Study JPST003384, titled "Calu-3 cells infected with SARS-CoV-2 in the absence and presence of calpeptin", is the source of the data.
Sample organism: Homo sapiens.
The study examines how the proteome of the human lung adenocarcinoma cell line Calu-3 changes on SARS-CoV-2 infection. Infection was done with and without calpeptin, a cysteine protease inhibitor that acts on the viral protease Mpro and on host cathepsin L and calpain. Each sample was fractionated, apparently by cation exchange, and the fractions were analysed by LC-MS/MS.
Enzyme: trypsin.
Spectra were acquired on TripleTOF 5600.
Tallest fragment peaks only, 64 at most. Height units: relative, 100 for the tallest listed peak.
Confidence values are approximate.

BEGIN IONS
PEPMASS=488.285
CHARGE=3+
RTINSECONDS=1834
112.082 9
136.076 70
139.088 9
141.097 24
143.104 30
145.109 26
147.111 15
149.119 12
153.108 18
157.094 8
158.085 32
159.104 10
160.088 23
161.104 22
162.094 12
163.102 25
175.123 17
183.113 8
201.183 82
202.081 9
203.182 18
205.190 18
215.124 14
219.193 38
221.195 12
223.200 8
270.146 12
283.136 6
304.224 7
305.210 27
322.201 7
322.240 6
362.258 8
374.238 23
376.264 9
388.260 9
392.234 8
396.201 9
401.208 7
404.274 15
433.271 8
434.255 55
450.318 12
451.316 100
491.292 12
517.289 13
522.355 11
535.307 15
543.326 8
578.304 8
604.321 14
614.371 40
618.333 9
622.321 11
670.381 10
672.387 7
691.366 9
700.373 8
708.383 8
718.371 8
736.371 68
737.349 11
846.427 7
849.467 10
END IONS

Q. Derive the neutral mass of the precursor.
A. Take the m/z, subtract 1.00728, multiply what remains by 3, and you get 1461.833 Da.

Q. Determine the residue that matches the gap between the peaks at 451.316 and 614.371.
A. Subtraction gives 163.055, which matches the residue mass of tyrosine (Y) (163.063).

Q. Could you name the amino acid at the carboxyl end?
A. That is lysine (K).

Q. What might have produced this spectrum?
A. {"(+304.21)-ETSNLYK(+304.21)": "98%"}

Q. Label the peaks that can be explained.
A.
imm(Y)	136.076
cleaved tag	305.210
b1	434.255
y1	451.316
b2-H2O	517.289
b2	535.307
b3-H2O	604.321
y2	614.371
a4	708.383
b4-H2O	718.371
b4	736.371
b5	849.467

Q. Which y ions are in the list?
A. y1 and y2.

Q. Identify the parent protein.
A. Protein NipSnap homolog 1 (NIPSNAP1, Q9BPW8), residues 67 to 73; number of other genes with the same peptide: 1.

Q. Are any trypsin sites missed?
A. Zero.